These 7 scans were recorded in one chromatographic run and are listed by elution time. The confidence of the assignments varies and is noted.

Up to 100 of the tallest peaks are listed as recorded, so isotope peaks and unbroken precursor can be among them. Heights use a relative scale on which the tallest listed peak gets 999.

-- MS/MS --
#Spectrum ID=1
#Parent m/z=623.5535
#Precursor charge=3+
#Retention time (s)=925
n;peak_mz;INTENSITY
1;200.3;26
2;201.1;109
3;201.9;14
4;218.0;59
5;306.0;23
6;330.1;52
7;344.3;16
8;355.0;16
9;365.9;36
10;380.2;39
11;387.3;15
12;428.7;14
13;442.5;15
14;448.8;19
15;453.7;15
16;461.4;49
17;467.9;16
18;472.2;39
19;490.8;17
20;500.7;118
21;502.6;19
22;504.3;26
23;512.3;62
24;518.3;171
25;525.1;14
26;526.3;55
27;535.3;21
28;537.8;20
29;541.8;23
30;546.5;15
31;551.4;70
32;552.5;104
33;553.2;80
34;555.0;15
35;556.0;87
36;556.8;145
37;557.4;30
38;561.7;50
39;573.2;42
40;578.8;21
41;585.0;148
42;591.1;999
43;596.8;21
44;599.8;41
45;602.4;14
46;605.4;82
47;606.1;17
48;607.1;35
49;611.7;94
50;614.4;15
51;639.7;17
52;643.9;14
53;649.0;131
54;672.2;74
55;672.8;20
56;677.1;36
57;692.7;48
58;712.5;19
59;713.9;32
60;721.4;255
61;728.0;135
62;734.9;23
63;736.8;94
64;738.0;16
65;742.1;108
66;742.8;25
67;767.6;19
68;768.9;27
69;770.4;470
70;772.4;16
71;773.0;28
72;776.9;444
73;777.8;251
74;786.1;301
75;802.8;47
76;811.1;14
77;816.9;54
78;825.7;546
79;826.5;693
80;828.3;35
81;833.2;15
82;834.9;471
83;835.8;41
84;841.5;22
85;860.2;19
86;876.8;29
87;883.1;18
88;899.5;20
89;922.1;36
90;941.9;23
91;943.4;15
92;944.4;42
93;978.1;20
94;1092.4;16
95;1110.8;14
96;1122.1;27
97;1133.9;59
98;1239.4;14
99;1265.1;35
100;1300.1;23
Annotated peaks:
  461.4 y4
  500.7 y9 2+
  649.0 y11 2+
  742.1 y13 2+
  770.4 y14 2+
  834.9 y15 2+
  899.5 y16 2+
  201.1 b2
  330.1 b3
  573.2 b6
  768.9 b14 2+
  826.5 b15 2+
  365.9 y7-H3PO4 2+
  599.8 y11-H3PO4 2+
  692.7 y13-H3PO4 2+
  721.4 y14-H3PO4 2+
  786.1 y15-H3PO4 2+
  591.1 p-H3PO4 3+
Ranked matches: {"AEEGGES[Phospho]EGDAS[Phospho]EKDAK": 0.99}
Intensity explained: 48%
Backbone bonds with an ion: 9 of 16
Source protein: 17S U2 SnRNP complex component HTATSF1 (Htatsf1, Q8BGC0)
Taxon: Mus musculus
Neutral mass: 1867.639 Da
Order not fixed by the main ion series: G5-E6, S7-E8, G9-E13, A16-K17

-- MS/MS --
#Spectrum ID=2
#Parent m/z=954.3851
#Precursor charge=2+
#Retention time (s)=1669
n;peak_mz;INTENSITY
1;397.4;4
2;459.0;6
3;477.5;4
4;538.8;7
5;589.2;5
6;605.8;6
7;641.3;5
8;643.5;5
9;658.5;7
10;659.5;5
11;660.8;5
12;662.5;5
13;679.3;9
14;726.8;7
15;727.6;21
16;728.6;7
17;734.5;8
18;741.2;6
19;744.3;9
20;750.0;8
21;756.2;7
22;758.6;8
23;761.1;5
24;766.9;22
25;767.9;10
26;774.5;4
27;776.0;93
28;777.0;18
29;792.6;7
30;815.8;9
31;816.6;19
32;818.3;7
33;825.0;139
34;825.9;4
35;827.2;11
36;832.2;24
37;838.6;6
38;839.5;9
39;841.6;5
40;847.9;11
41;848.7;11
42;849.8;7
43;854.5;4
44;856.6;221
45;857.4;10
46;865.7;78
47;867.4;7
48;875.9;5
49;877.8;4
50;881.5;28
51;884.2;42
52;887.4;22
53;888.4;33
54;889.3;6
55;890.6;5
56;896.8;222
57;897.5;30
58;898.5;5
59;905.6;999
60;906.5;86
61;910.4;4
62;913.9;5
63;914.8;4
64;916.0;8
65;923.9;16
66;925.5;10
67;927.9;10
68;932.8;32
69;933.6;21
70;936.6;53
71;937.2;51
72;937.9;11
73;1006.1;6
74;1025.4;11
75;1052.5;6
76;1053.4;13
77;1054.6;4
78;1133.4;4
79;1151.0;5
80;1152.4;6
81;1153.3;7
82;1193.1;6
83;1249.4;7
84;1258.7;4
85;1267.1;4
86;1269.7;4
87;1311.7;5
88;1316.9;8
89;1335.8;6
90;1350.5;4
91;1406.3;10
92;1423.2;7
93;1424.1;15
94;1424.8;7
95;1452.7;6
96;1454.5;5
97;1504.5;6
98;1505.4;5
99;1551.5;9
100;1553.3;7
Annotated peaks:
  825.0 y15 2+
  881.5 b16 2+
  727.6 y14-H3PO4 2+
  776.0 y15-H3PO4 2+
  641.3 b6-H3PO4
  832.2 b16-H3PO4 2+
  905.6 p-H3PO4 2+
Ranked matches: {"MQPQS[Phospho]SGSLRS[Phospho]NAGAEK": 0.30, "MQPQSS[Phospho]GSLRS[Phospho]NAGAEK": 0.20, "MQPQSSGS[Phospho]LRS[Phospho]NAGAEK": 0.20, "MQPQS[Phospho]SGS[Phospho]LRSNAGAEK": 0.05}
Neutral mass: 1906.756 Da

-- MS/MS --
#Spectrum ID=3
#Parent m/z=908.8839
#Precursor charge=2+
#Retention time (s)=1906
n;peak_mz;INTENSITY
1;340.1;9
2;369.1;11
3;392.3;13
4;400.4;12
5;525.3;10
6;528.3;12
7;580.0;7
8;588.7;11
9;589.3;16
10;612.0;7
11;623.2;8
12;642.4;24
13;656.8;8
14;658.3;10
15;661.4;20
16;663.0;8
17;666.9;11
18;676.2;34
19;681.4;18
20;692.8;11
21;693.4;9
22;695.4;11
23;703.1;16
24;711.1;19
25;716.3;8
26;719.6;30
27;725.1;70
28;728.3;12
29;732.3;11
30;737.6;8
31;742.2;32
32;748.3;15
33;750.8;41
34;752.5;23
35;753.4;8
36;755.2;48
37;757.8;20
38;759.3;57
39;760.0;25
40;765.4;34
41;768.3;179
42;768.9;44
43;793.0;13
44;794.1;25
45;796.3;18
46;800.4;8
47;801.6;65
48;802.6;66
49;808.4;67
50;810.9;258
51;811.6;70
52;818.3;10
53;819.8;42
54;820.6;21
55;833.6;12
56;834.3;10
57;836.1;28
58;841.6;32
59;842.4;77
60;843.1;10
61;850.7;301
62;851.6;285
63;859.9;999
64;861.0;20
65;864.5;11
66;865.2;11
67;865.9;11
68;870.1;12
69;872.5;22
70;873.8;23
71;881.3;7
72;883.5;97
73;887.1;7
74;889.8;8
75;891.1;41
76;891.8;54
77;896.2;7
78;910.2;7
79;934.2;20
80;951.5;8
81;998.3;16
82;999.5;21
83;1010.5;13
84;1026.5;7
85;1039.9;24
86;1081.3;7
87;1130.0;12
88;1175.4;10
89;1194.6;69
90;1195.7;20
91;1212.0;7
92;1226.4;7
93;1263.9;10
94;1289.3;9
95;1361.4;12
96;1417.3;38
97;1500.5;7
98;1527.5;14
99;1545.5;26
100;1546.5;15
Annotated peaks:
  642.4 y5
  755.2 y6
  883.5 y7
  1194.6 y10
  808.4 y13 2+
  1417.3 b12
  1545.5 b13
  759.3 y13-H3PO4 2+
  836.1 b8-H3PO4
  859.9 p-H3PO4 2+
  1195.7 y10 M+1
  1546.5 b13 M+1
Ranked matches: {"SNS[Phospho]SS[Phospho]PVDKLNQQPR": 0.75, "S[Phospho]NSSS[Phospho]PVDKLNQQPR": 0.10, "SNSS[Phospho]S[Phospho]PVDKLNQQPR": 0.05}
Source protein: Vasculin (Gpbp1, Q6NXH3)
Taxon: Mus musculus
Neutral mass: 1815.753 Da

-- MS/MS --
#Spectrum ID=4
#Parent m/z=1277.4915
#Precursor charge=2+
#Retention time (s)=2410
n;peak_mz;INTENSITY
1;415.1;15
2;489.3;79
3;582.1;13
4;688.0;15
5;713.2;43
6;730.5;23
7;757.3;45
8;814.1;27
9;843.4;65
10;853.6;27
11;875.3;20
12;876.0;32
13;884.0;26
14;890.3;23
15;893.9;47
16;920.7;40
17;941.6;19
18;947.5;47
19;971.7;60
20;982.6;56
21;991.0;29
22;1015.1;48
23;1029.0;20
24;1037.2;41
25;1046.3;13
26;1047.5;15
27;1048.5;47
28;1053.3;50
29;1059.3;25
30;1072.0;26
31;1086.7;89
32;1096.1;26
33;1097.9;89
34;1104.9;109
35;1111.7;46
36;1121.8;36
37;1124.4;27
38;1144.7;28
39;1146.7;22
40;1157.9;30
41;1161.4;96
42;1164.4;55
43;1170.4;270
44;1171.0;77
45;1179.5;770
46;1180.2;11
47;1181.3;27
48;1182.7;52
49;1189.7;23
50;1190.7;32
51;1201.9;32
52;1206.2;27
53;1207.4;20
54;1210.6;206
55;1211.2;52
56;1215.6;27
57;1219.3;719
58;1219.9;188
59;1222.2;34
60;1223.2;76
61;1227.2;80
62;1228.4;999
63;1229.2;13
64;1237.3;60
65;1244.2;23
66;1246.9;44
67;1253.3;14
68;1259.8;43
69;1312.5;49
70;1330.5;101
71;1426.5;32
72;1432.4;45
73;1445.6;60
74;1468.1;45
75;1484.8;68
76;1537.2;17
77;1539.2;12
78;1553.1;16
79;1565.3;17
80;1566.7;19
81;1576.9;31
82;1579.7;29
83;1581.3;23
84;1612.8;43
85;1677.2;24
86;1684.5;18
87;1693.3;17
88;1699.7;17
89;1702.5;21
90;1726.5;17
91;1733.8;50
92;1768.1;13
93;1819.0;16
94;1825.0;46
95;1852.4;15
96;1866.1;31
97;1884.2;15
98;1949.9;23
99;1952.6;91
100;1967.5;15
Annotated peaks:
  489.3 y4
  730.5 y6
  843.4 y7
  971.7 y8
  1086.7 y9
  1215.6 y10
  1330.5 y11
  1445.6 y12
  1612.8 y13
  991.0 y16 2+
  1104.9 y18 2+
  1952.6 b16
  1312.5 y11-H2O
  757.3 b7-H2O
  1206.2 b10-H2O
  1726.5 b15-H3PO4
  1228.4 p-H3PO4 2+
Ranked matches: {"SEELDNSS[Phospho]S[Phospho]DDEDKLQIQEGR": 0.45, "SEELDNS[Phospho]SS[Phospho]DDEDKLQIQEGR": 0.35, "SEELDNS[Phospho]S[Phospho]SDDEDKLQIQEGR": 0.15}
Source protein: Probable helicase senataxin (Setx, A2AKX3)
Taxon: Mus musculus
Neutral mass: 2552.968 Da

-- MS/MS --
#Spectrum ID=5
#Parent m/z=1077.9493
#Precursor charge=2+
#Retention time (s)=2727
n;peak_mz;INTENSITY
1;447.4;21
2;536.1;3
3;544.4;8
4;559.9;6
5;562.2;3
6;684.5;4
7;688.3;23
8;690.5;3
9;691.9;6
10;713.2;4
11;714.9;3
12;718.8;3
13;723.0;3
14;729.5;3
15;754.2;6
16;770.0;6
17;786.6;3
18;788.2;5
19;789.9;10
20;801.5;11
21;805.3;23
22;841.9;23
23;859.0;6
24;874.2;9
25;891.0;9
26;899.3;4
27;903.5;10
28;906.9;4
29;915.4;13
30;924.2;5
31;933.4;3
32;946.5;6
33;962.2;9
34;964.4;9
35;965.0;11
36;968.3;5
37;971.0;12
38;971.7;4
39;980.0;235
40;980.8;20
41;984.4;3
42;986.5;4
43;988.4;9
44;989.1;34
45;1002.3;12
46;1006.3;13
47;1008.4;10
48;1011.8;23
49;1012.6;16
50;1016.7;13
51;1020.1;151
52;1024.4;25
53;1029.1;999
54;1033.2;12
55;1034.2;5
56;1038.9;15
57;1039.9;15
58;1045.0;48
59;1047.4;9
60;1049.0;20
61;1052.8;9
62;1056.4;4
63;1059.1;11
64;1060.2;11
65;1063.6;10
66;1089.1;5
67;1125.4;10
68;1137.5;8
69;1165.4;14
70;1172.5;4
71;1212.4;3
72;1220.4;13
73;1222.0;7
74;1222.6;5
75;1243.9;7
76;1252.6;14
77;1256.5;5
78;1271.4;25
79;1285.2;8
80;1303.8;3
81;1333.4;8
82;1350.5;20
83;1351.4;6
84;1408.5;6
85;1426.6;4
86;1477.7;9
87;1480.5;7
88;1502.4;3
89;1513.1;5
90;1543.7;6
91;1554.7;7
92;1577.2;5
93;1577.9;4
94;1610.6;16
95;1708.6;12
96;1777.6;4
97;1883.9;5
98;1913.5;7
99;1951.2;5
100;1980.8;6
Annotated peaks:
  447.4 y4
  1350.5 y11
  805.3 b7
  688.3 y7-H3PO4
  841.9 y15-H3PO4 2+
  1271.4 b11-H3PO4
  1029.1 p-H3PO4 2+
  1351.4 y11 M+1
Ranked matches: {"INFSDLDQRS[Phospho]IGS[Phospho]DSQGR": 0.85}
Intensity explained: 49%
Backbone bonds with an ion: 2 of 17
Source protein: Pericentriolar material 1 protein (Pcm1, Q9R0L6)
Taxon: Mus musculus
Neutral mass: 2153.884 Da
Order not fixed by the main ion series: I1-D7, Q8-D14, S15-R18

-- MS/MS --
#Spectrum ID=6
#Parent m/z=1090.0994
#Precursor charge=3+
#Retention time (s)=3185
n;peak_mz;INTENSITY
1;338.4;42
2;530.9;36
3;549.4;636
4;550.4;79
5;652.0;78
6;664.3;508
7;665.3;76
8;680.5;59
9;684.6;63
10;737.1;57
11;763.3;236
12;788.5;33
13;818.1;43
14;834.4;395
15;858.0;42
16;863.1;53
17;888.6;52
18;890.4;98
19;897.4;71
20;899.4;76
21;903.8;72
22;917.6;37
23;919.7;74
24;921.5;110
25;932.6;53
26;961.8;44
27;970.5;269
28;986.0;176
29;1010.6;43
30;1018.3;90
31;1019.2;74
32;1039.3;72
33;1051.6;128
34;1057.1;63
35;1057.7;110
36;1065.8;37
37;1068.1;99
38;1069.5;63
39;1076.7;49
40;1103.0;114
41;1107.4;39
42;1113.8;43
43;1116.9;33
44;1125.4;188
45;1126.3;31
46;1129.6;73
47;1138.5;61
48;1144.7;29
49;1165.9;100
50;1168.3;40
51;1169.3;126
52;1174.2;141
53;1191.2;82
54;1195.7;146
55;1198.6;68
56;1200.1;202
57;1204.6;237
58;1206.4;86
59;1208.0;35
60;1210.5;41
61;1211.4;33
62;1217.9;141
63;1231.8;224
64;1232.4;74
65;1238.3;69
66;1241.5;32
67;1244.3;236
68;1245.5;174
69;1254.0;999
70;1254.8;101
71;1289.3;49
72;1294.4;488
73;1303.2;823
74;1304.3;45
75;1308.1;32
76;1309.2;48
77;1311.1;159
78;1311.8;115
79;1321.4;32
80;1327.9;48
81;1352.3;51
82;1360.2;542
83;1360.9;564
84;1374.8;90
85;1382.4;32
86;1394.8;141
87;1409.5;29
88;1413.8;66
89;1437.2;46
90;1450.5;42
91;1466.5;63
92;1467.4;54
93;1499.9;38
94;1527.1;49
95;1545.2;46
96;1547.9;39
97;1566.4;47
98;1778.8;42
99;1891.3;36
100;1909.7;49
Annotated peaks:
  549.4 y4
  664.3 y5
  763.3 y6
  834.4 y7
  921.5 y8
  1231.8 y10
  680.5 y11 2+
  1566.4 b13
  1909.7 b16
  1174.2 b19 2+
  1217.9 b20 2+
  1303.2 b22 2+
  1360.9 b23 2+
  1051.6 y9-NH3
  899.4 b8-H3PO4
  1210.5 b11-H3PO4
  970.5 b17-H3PO4 2+
  1125.4 b19-H3PO4 2+
  1169.3 b20-H3PO4 2+
  1204.6 b21-H3PO4 2+
  1311.8 b23-H3PO4 2+
  1360.2 b24-H3PO4 2+
  1294.4 b22-H2O 2+ or b22-NH3 2+
  1057.7 p-H3PO4 3+
  550.4 y4 M+1
  665.3 y5 M+1
  1211.4 b11-H3PO4 M+1
Ranked matches: {"S[Phospho]AVHYDEDS[Phospho]GSEEETLQYFSAVDPNYR": 0.30, "SAVHYDEDS[Phospho]GS[Phospho]EEETLQYFSAVDPNYR": 0.25, "S[Phospho]AVHYDEDSGS[Phospho]EEETLQYFSAVDPNYR": 0.25}
Source protein: Autophagy-related protein 2 homolog B (Atg2b, Q80XK6)
Taxon: Mus musculus
Neutral mass: 3267.276 Da

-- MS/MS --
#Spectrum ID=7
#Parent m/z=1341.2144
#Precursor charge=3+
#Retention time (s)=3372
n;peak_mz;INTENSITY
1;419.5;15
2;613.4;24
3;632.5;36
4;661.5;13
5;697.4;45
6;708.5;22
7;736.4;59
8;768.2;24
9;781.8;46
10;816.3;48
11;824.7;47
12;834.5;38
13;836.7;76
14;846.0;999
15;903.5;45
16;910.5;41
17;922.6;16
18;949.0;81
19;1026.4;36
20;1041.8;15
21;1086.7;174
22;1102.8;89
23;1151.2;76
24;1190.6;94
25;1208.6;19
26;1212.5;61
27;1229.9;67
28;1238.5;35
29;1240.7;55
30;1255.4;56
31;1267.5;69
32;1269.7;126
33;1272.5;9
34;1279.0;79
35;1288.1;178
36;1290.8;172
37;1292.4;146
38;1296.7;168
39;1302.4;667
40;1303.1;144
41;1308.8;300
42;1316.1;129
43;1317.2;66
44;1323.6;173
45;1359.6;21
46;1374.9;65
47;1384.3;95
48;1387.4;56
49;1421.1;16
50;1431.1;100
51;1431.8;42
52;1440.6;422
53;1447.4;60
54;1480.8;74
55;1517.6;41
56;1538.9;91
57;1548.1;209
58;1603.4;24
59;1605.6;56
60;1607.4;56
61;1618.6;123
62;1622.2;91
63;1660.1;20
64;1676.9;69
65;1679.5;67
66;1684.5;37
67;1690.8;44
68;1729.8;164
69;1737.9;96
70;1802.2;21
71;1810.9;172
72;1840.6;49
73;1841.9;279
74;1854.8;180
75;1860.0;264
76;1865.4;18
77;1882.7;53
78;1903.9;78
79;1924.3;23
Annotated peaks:
  697.4 y5
  1690.8 y14
  846.0 y14 2+
  903.5 y15 2+
  1102.8 y18 2+
  1480.8 y25 2+
  1622.2 y28 2+
  1737.9 y31 2+
  1854.8 y33 2+
  1431.1 b27 2+
  1605.6 b30 2+
  1860.0 b34 2+
  1924.3 b35 2+
  1303.1 y22-H3PO4 2+
  1359.6 y23-H3PO4 2+
  1660.1 y30-H3PO4 2+
  1026.4 b20-H2O 2+
  1810.9 b34-H3PO4 2+
  1292.4 y10 or b25-H2O 2+
  1308.8 p-H3PO4 3+
Ranked matches: {"[Acetyl]-AEASFGSSSPVGSLSS[Phospho]EDHDFDPTAEMLVHDYDDER": 0.35, "[Acetyl]-AEASFGSSS[Phospho]PVGSLSSEDHDFDPTAEMLVHDYDDER": 0.30, "[Acetyl]-AEASFGSSSPVGSLS[Phospho]SEDHDFDPTAEMLVHDYDDER": 0.20}
Source protein: Mesoderm induction early response protein 3 (Mier3, Q3UHF3)
Taxon: Mus musculus
Neutral mass: 4020.621 Da

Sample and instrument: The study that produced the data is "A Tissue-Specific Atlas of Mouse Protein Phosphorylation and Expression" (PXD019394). Sample: Mus musculus. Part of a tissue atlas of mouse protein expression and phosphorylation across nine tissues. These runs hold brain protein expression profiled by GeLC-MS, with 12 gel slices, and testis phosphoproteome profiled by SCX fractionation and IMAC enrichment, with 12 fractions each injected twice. The sample: run type: fraction series; material: testis; extract: phosphopeptides, SCX-IMAC enrichment; fraction: 5. The peptides result from digestion with trypsin. Mass spectrometer: LTQ Orbitrap. Fragmentation method: CID. MS2 resolution: low (0.5 m/z tolerance).